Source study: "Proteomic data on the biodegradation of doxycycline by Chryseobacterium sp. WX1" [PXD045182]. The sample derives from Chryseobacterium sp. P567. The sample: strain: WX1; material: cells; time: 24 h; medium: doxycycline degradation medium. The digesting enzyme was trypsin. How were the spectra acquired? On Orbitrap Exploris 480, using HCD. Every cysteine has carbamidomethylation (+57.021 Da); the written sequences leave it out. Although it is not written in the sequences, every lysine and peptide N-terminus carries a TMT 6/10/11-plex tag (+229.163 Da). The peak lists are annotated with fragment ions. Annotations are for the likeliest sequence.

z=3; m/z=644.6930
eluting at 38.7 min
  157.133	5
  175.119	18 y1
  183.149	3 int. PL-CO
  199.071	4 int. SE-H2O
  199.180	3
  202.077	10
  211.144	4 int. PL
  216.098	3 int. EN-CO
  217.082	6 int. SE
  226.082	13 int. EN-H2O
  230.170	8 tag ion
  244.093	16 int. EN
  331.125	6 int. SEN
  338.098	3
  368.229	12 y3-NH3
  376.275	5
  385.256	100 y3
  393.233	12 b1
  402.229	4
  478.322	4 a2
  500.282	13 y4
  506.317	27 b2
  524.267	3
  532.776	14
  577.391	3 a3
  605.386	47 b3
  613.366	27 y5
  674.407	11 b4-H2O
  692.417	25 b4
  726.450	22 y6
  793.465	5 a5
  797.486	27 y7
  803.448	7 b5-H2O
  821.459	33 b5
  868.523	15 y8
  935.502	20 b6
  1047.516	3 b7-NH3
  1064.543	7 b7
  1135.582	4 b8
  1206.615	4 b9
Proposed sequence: YIVSENEAAIIDPLR (99%)
Monoisotopic mass: 1931.0567 Da | Precursor mass error: +0.3 ppm | Bonds covered: 13 of 14 | Precursor neutral mass: 1931.057 Da | Termini: one end was not made by the enzyme